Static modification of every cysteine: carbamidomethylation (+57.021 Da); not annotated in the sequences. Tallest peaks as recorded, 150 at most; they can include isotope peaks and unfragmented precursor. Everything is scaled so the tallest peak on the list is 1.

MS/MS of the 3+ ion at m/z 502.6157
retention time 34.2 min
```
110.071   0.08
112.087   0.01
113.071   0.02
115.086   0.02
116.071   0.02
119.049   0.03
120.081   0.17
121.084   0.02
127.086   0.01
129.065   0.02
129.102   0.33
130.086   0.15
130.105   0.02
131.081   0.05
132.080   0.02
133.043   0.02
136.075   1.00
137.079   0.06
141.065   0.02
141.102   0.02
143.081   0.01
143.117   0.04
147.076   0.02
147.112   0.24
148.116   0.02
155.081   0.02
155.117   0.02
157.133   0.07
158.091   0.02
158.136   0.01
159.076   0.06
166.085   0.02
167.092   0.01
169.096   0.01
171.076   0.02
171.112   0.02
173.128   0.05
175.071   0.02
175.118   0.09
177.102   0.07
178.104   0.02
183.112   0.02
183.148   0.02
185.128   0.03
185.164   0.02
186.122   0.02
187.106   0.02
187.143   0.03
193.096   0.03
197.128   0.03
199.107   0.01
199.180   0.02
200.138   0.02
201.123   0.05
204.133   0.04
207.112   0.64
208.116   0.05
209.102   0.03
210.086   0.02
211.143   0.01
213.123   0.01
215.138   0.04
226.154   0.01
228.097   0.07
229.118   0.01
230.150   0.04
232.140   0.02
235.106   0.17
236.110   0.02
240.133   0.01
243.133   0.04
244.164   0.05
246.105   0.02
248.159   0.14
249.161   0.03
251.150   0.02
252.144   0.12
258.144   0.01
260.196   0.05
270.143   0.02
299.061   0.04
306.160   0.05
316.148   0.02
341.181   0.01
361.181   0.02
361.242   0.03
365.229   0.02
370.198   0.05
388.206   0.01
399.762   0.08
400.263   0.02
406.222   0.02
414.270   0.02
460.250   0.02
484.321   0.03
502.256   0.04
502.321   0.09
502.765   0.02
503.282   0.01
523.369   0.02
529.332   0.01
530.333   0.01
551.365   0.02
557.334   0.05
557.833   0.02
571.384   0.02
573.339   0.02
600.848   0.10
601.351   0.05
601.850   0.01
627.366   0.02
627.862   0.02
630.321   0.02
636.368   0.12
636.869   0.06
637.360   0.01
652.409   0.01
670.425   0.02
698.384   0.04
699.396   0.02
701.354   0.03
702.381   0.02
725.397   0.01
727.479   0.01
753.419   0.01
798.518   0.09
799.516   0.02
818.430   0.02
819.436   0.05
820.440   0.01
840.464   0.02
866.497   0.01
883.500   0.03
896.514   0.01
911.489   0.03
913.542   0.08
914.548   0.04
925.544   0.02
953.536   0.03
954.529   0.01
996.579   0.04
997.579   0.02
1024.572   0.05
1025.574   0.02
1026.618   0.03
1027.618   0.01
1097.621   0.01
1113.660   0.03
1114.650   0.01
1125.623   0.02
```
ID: AYASSLDARPILTK
Posterior probability: 99%
Could also be: none close
PTMs: none
Calculated mass: 1504.8249 Da
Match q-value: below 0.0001
From protein: Uncharacterized protein (PHATRDRAFT_16592, B7GCZ9)
Organism: Phaeodactylum tricornutum
Observed mass: 1504.825 Da
Stretches of unproven order: A1-Y2, P10-I11
Ions assigned: 112.087 is imm R-17, 116.071 is y2-17^2, 129.102 is y1-18, 130.086 is y1-17, 130.105 is y1-18 iso1, 131.081 is int AS-28, 136.075 is imm Y, 137.079 is imm Y iso1, 141.065 is int AS-18, 147.076 is int SS-28, 147.112 is y1, 148.116 is y1 iso1, 159.076 is int AS, 173.128 is int SL-28, 175.071 is int SS, 183.112 is int SL-18, 183.148 is int PI-28, 187.143 is int LT-28, 197.128 is int LT-18, 201.123 is int SL, 207.112 is a2, 208.116 is a2 iso1, 211.143 is int PI, 215.138 is int LT, 228.097 is int ASS-18, 229.118 is int LD, 230.150 is y2-18, 235.106 is b2, 236.110 is b2 iso1, 246.105 is int ASS, 248.159 is y2, 249.161 is y2 iso1, 316.148 is int SLD, 361.242 is y3, 399.762 is y7^2, 400.263 is y7^2 iso1, 557.334 is y10^2, 557.833 is y10^2 iso1, 571.384 is y5, 600.848 is y11^2, 601.351 is y11^2 iso1, 601.850 is y11^2 iso2, 627.366 is y12-18^2, 627.862 is y12-18^2 iso1, 636.368 is y12^2, 636.869 is y12^2 iso1, 727.479 is y6, 753.419 is p^2, 798.518 is y7, 799.516 is y7 iso1, 896.514 is y8-17, 913.542 is y8, 914.548 is y8 iso1, 1026.618 is y9, 1027.618 is y9 iso1, 1113.660 is y10

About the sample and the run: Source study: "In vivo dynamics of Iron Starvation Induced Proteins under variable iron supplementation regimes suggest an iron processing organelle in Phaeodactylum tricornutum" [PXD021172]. Sample origin: Phaeodactylum tricornutum. Sample details: material: cells. The proteins had been digested by trypsin. The peptides were measured on Q Exactive Plus.